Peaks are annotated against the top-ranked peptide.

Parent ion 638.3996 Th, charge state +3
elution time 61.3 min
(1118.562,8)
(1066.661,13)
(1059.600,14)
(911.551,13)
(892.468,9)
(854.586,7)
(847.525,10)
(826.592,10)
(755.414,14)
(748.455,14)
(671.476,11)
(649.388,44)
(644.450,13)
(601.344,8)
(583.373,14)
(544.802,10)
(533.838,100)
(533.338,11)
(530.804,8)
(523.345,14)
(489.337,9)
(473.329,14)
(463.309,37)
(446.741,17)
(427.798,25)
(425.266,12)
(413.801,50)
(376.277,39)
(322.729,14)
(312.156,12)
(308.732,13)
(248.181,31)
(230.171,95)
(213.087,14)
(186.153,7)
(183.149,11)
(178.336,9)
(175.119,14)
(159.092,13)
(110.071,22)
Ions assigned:
376.277,y1 +K(tmt)
463.309,y2 +S
649.388,y3 +W
748.455,y4 +V
847.525,y5 +V
1059.600,y7 +PD
644.450,b2 +(tmt)-GK(tmt)
322.729,b2²⁺
854.586,b4 +PI
427.798,b4²⁺
1066.661,b6 +PD
533.838,b6²⁺
583.373,b7²⁺ +V
826.592,a4
213.087,int. PD
312.156,int. PDV
159.092,immonium W
230.171,cleaved tag
Possible identities:
1. (tmt)-GK(tmt)PIPDVVWSK(tmt) 0.99
Elemental formula: C82[13C]12H152N17[15N]3O21
Calculated mass: 1912.1755 Da
Error: +0.8 ppm
Share of listed intensity explained: 61%
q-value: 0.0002
Protein match: Titin (TTN, Q8WZ42)
Organism: Homo sapiens

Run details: The sample originates from Homo sapiens. Experimental condition: material: lower extremity artery. Digestion was done with trypsin. Setup: TripleTOF 5600, HCD.